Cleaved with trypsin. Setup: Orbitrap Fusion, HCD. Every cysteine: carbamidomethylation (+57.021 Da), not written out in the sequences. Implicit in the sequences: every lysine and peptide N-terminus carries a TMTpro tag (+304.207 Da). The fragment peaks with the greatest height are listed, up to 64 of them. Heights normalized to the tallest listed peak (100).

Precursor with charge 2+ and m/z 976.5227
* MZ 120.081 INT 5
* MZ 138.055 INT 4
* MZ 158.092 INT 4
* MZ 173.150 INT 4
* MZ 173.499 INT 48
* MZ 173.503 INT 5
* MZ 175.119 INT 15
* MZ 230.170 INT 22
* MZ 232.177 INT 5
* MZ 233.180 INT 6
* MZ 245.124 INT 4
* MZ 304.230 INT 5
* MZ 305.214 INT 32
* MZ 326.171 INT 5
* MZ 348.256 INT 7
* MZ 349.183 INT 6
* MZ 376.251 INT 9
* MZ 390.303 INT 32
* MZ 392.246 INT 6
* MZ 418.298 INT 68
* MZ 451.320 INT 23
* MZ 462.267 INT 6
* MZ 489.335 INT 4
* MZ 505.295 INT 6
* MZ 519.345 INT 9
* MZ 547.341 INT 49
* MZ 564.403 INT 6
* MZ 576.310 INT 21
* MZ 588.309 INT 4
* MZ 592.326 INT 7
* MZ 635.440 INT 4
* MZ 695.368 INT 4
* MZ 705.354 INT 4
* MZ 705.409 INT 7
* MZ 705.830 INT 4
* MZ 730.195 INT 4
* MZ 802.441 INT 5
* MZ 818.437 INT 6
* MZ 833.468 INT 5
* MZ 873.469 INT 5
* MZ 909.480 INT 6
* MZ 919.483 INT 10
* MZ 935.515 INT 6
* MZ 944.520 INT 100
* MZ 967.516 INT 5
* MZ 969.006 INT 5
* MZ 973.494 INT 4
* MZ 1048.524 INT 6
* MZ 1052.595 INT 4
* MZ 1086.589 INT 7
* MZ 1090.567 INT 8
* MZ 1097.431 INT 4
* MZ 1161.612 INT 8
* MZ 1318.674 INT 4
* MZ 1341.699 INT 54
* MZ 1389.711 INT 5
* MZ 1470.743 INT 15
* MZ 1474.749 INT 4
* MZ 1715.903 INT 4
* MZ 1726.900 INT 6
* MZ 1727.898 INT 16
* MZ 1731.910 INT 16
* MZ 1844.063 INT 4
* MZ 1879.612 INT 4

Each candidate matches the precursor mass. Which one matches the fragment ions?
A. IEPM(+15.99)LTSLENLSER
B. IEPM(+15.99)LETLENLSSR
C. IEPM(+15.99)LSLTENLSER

B
Compare the matched b and y ions: 5 for A, 11 for B and 5 for C.

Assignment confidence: 99%
Assignments: 158.092 -> y1-NH3; 175.119 -> y1; 245.124 -> y2-NH3; 305.214 -> intact tag; 349.183 -> y3; 390.303 -> a1; 418.298 -> b1; 462.267 -> y4; 519.345 -> a2; 547.341 -> b2; 576.310 -> y5; 705.354 -> y6; 818.437 -> y7; 919.483 -> y8; 944.520 -> precursor-CH4SO++; 967.516 -> precursor-H2O++; 1048.524 -> y9; 1161.612 -> y10; 1341.699 -> y12-CH4SO; 1470.743 -> y13-CH4SO